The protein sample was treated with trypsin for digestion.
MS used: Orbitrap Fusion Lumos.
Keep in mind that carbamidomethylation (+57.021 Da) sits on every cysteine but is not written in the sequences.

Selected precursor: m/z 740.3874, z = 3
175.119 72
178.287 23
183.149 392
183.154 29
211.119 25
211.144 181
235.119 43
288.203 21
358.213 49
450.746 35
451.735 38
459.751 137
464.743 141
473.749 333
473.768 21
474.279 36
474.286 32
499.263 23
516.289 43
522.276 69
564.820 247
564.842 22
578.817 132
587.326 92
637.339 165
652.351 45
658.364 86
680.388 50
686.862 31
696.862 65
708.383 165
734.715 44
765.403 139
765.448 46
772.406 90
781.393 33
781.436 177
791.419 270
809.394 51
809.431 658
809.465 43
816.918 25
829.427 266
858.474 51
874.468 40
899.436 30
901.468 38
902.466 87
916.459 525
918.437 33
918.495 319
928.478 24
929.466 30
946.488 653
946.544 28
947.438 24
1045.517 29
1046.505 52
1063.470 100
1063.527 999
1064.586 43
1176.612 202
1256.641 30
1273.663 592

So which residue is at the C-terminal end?
Arginine, symbol R.

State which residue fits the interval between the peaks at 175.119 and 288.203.
The gap is 113.084, which matches leucine or isoleucine (L/I), residue mass 113.084.

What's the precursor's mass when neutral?
2218.140 Da, found by subtracting 1.00728 from the m/z and multiplying the difference by 3.

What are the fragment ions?
- y1 +R, 175.119
- y2 +L, 288.203
- y4 +NN, 516.289
- y5 +A, 587.326
- y6 +A, 658.364
- y7 +N, 772.406
- y8 +G, 829.427
- y9 +S, 916.459
- y10 +F, 1063.527
- y11 +I, 1176.612
- y12 +P, 1273.663
- b4, 474.279
- b6 +YA, 708.383
- b7 +T, 809.431
- b8 +H, 946.488
- b8++, 473.749
- b9++ +P, 522.276
- b10++ +I, 578.817
- b11++ +F, 652.351
- b14++ +SGN, 781.393
- b15++ +A, 816.918
- y4-NH3, 499.263
- y9-NH3, 899.436
- y10-H2O, 1045.517
- y10-NH3, 1046.505
- y12-NH3, 1256.641
- y13-H2O++, 696.862
- b7-H2O, 791.419
- b8-H2O, 928.478
- b8-NH3, 929.466
- b8-H2O++, 464.743
- b12-H2O++, 686.862
- a6, 680.388
- a7, 781.436
- a8, 918.495
- precursor-NH3+++, 734.715
- PI-CO internal, 183.149
- PI internal, 211.144
- HP internal, 235.119
- PIF internal, 358.213

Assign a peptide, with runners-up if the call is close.
RVFAYATHPIFSGNAANNLR, probability 99%

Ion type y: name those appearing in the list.
y1, y2, y4, y5, y6, y7, y8, y9, y10, y11 and y12.

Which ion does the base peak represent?
m/z 1063.527: y10, the last 10 residues (FSGNAANNLR), charge 1+.

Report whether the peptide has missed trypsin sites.
1 altogether: after R1.

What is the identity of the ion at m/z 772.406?
The annotation at m/z 772.406 is y7, which stands for the last 7 residues (NAANNLR), charge 1+.